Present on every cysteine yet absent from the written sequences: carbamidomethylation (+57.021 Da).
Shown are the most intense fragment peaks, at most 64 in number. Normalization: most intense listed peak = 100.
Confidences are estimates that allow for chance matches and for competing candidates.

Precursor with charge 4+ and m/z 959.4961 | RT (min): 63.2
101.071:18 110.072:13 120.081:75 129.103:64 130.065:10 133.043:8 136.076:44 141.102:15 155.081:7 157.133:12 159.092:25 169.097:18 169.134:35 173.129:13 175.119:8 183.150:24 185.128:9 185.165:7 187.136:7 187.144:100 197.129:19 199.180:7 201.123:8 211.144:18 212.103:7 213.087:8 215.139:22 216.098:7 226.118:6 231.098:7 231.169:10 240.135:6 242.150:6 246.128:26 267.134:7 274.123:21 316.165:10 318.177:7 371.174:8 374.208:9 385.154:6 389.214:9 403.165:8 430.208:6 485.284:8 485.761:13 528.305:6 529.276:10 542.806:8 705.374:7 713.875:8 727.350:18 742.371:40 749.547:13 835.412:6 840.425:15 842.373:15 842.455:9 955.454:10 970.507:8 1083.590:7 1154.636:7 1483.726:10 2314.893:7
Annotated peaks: {"y3+ +GNK": 318.177, "y4+ +A": 389.214, "y8+": 727.350, "y9+ +N[+0.9840]": 842.373, "y10+ +L": 955.454, "y15+": 1483.726, "y15++": 742.371, "y17++ +PV": 840.425, "b2+ +TI": 215.139, "y1-H2O+": 129.103, "b2-H2O+": 197.129, "a2+": 187.144, "internal PA-CO": 141.102, "internal LA-CO": 157.133, "internal PA": 169.097, "internal IP-CO": 183.150, "internal LA": 185.128, "internal IP": 211.144, "internal TE-H2O": 213.087, "internal NT": 216.098, "internal TE": 231.098, "internal QL": 242.150, "internal IC-CO": 246.128, "internal IC": 274.123, "internal PAF": 316.165, "internal CLP": 371.174, "internal PLY": 374.208, "internal EIC-H2O": 385.154, "internal EIC": 403.165, "internal PAFN": 430.208, "internal PAFNV": 529.276, "imm Q": 101.071, "imm H": 110.072, "imm F": 120.081, "imm C(cam)": 133.043, "imm Y": 136.076}
Peptide matches:
1. TIPLYLHFAQLAGNTEICLPVPAFNVLN[+0.9840]GGSHAGNK, 0.60
Neutral mass: 3833.955 Da

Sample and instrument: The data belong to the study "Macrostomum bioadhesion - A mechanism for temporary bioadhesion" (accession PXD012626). The analysed material came from Macrostomum lignano. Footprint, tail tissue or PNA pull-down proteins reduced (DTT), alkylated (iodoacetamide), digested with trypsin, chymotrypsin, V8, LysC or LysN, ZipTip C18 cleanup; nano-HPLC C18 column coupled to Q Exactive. Conditions of this sample: strain: DV1. The digestion used trypsin. Spectra were recorded on Q Exactive using HCD fragmentation.